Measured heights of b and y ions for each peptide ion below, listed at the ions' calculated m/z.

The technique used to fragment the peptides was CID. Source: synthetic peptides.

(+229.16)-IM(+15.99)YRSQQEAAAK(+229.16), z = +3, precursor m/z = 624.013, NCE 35
[447.313, 33] <y2+>
[518.350, 67] <y3+>
[589.387, 100] <y4+>
[609.344, 67] <y9++>
[764.393, 33] <y11++>

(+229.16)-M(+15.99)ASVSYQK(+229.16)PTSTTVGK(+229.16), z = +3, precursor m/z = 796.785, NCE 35
[685.381, 67] <b8++>
[688.929, 33] <y9++>
[878.471, 67] <b12++>
[1006.575, 67] <y15++>
[1019.593, 100] <y8+>

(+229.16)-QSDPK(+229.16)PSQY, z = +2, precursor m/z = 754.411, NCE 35
[358.229, 5] <b1+>
[445.261, 3] <b2+>
[494.225, 5] <y4+>
[507.803, 8] <b5++>
[560.288, 100] <b3+>
[599.845, 3] <b7++>
[657.341, 1] <b4+>
[663.875, 10] <b8++>
[948.535, 96] <y6+>
[1014.598, 5] <b5+>
[1063.562, 2] <y7+>
[1150.594, 4] <y8+>